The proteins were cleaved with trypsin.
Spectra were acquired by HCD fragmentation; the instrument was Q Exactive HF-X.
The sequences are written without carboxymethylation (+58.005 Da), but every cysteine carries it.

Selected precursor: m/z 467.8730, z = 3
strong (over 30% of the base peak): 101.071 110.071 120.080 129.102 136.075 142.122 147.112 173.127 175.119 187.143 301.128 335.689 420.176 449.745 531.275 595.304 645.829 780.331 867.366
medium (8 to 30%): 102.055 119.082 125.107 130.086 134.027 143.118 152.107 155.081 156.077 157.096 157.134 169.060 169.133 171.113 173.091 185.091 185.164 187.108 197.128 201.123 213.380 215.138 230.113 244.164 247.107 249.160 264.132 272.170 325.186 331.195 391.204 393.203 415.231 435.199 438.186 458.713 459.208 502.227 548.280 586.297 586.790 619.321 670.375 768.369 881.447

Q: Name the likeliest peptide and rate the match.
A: HYHPSCALCVR
How sure: 0.99
Competing matches: none

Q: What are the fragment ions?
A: b3-18 at 420.176; H immonium at 110.071; Y immonium at 136.075; y1 at 175.119; b2 at 301.128; y7 at 867.366; y6 at 780.331; y3 at 435.199; y5 at 619.321; b3 at 438.186; y4 at 548.280

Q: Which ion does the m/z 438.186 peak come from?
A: The identity of the m/z 438.186 peak is b3: the first 3 residues (HYH), charge 1+.

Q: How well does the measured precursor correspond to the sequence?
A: We calculate m/z 467.8728, so the error is +0.4 ppm.

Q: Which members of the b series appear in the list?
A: b2 and b3.